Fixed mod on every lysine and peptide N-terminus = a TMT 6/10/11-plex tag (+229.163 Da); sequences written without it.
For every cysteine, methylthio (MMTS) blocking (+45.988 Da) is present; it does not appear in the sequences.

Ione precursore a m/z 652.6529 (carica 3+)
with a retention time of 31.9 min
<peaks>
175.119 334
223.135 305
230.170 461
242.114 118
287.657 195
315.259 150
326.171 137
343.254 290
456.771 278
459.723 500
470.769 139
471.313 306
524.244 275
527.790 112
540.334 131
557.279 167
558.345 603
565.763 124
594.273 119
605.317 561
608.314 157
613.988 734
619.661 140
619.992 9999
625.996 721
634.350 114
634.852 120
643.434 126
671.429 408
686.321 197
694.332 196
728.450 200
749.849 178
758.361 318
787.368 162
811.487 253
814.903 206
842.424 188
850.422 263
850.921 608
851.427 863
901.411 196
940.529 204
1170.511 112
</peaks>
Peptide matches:
1) LQSIGT[Phospho]ENTEENRR: 0.99
Calculated monoisotopic mass: 1954.9312 Da
Error: +2.9 ppm
Bonds covered: 10 of 13
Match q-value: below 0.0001
Precursor neutral mass: 1954.937 Da
Order not shown by the fragments: N8-E10, N12-R13
Peak labels: {"175.119": "y1+", "223.135": "y3++", "230.170": "tag ion", "287.657": "y4++", "315.259": "a1+", "343.254": "b1+", "459.723": "y7++", "471.313": "b2+", "524.244": "y8++", "540.334": "b3-H2O+", "557.279": "y4-NH3+", "558.345": "b3+", "565.763": "y9-H3PO4++", "594.273": "y10-H3PO4++", "619.992": "precursor-H3PO4+++", "643.434": "a4+", "671.429": "b4+", "686.321": "y5-NH3+", "694.332": "y12-H3PO4++", "728.450": "b5+", "758.361": "y13-H3PO4++", "787.368": "y6-NH3+", "811.487": "b6-H3PO4+", "842.424": "b13-H3PO4++", "901.411": "y7-NH3+", "940.529": "b7-H3PO4+"}

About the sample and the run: Sample species: Mus musculus. Sample conditions: strain: C57BL/6J; material: quadriceps muscle; extract: TiO2 phosphopeptide enrichment (acetyl-lysine flow-through); sex: male; mixed groups: young, aged, aged + Corylin, pooled reference. The digesting enzyme was trypsin. MS instrument: Orbitrap Fusion Lumos.